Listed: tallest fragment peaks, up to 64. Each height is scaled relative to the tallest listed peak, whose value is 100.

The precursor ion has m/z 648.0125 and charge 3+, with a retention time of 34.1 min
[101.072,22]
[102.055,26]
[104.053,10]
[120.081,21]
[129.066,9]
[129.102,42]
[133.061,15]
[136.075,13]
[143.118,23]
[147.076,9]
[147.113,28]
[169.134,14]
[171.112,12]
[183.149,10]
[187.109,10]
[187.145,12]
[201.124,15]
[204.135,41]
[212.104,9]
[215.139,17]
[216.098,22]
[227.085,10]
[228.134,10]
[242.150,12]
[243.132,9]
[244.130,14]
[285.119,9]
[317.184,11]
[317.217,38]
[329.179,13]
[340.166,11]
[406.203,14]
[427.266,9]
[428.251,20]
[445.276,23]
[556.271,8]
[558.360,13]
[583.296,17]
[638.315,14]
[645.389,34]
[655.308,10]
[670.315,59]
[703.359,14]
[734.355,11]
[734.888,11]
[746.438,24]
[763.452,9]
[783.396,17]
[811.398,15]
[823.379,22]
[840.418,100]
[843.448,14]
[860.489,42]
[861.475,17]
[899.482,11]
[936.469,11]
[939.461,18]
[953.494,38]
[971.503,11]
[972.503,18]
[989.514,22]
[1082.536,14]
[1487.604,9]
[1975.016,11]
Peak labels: 147.113 [y1 +K], 204.135 [y2 +G], 317.217 [y3 +L], 445.276 [y4 +Q], 558.360 [y5 +I], 645.389 [y6 +S], 746.438 [y7 +T], 860.489 [y8 +N], 989.514 [y9 +E], 556.271 [b5], 670.315 [b6 +N], 783.396 [b7 +L], 840.418 [b8 +G], 953.494 [b9 +L], 1082.536 [b10 +E], 129.102 [y1-18], 187.109 [y2-17], 427.266 [y4-18], 428.251 [y4-17], 843.448 [y8-17], 971.503 [y9-18], 972.503 [y9-17], 936.469 [b9-17], 143.118 [internal LG-28], 171.112 [internal LG], 201.124 [internal SI], 212.104 [internal PN], 215.139 [internal LE-28], 216.098 [internal NT], 228.134 [internal NL], 242.150 [internal IQ], 243.132 [internal LE], 329.179 [internal SIQ], 101.072 [imm(Q)], 102.055 [imm(E)]
Leading candidate: KPNTDNLGLENTSIQLGK
Estimated probability: 99%
Formula: C82H140N24O30 | Error: -0.5 ppm | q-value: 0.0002 | Observed mass: 1941.016 Da

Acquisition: The protease used was trypsin. Instrument and fragmentation method: Q Exactive HF, HCD.